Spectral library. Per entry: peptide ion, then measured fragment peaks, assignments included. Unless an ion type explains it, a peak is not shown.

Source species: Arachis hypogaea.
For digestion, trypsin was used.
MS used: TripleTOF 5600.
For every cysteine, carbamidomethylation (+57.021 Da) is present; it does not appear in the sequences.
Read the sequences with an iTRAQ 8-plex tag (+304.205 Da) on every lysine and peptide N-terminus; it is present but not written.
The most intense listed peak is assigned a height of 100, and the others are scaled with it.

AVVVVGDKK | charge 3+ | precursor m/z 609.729
- 348.253/19.8 a1
- 376.244/69.9 b1
- 451.313/73.7 y1
- 475.309/100.0 b2
- 528.335/30.1 y4(2+)
- 546.388/23.7 a3
- 574.390/49.0 b3
- 673.447/37.7 b4
- 772.528/30.2 b5
- 944.554/18.9 b7
Reliability: almost certain, 99%

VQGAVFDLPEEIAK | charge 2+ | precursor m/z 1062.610
- 305.211/69.6 cleaved tag
- 356.143/26.4 internal PEE
- 404.286/100.0 b1
- 451.319/69.1 y1
- 522.353/23.0 y2
- 532.340/33.9 b2
- 589.372/21.3 b3
- 635.442/22.7 y3
- 660.403/31.8 b4
- 759.462/53.3 b5
- 764.495/22.9 y4
- 906.535/35.3 b6
- 990.576/40.5 y6
- 1021.569/67.6 b7
- 1103.662/33.4 y7
- 1134.660/72.4 b8
- 1218.668/23.4 y8
- 1489.783/26.2 b11
Reliability: almost certain, 99%